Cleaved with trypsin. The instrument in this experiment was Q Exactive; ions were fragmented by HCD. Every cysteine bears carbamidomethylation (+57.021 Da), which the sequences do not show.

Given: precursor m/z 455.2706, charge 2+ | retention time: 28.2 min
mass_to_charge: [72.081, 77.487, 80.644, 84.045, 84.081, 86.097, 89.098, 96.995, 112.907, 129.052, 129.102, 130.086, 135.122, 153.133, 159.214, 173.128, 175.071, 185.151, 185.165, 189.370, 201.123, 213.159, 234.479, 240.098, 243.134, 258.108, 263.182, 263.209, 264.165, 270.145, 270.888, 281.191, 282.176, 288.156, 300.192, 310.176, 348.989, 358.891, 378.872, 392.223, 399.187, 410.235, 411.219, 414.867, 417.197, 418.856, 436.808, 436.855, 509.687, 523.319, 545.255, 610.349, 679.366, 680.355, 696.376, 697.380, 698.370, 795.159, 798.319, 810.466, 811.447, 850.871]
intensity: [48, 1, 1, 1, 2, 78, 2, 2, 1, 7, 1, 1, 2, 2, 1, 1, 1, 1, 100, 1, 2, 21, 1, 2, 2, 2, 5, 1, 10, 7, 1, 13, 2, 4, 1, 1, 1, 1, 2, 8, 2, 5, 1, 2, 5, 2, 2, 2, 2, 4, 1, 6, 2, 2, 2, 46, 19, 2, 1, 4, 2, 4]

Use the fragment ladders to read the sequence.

Precursor (2+) at m/z 455.2706: neutral mass 908.527 Da.

Take water plus a proton (19.018) as the start and read the y series from the C-terminus:
y1 153.133: +134.115 = K(+6.02)
y2 281.191: +128.058 = Q
y3 410.235: +129.044 = E
y4 523.319: +113.084 = L/I
y5 610.349: +87.030 = S
y6 697.380: +87.031 = S
y7 810.466: +113.086 = L/I
End of the y ladder to MH+: 99.07 = V

Reading the b ions from the N-terminus, with a proton (1.007) as the start:
b2 213.159: +212.152 = possibly L/I + V (order not shown)
b3 300.192: +87.033 = S

The peptide VISSIEQK[Label:13C(6)] is the match, with a theoretical mass of 908.527 Da. Telling L from I takes more than these masses.

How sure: 99%
Fragment matches:
y1: 153.133
y2: 281.191
y3: 410.235
y4: 523.319
y5: 610.349
y6: 697.380
y7: 810.466
b2: 213.159
b3: 300.192
y1-H2O: 135.122
y2-H2O: 263.182
y2-NH3: 264.165
y3-H2O: 392.223
y6-H2O: 679.366
y6-NH3: 680.355
a2: 185.165
int IS-CO: 173.128
int SS: 175.071
int IS: 201.123
int EQ-H2O: 240.098
int IE: 243.134
int EQ: 258.108
int ISS-H2O: 270.145
int ISS: 288.156
int SSIE: 417.197
imm. V: 72.081
imm. E-H2O: 84.045
imm. L/I: 86.097